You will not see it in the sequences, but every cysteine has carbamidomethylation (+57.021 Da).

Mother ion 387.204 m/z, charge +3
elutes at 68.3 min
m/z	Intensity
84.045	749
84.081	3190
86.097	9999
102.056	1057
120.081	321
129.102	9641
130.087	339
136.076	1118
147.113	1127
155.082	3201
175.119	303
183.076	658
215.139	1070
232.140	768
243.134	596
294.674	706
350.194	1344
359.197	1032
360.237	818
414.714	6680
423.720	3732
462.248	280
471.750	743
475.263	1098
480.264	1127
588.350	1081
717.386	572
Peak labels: 175.119: y1 +R, 232.140: y2 +G, 360.237: y3 +K, 475.263: y4 +D, 588.350: y5 +L, 294.674: y5++, 717.386: y6 +E, 359.197: y6++, 423.720: y7++ +E, 480.264: y8++ +L, 350.194: y6-H2O++, 414.714: y7-H2O++, 471.750: y8-NH3++, 183.076: b2-H2O, 102.056: a1, 215.139: LE-CO internal, 243.134: LE internal, 84.045: imm. E-H2O, 84.081: imm. K-NH3, 86.097: imm. L/I
Assignment: EALEELDKGR - 99%
Chemical formula: C48H82N14O19 | Calculated mass: 1158.5881 Da | Bonds covered: 8 of 9 | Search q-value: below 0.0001 | Protein match: Glutamine synthetase (glnA, Q88CY3) | Protein's organism: Pseudomonas putida | Observed mass: 1158.590 Da | Order taken from the database: E1-A2

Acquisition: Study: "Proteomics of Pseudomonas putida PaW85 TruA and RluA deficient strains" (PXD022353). This one is from Pseudomonas putida KT2440. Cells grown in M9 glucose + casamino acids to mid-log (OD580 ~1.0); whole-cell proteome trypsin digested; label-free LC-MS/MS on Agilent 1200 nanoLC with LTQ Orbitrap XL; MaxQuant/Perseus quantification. enzyme=trypsin. Instrument of acquisition: LTQ Orbitrap XL.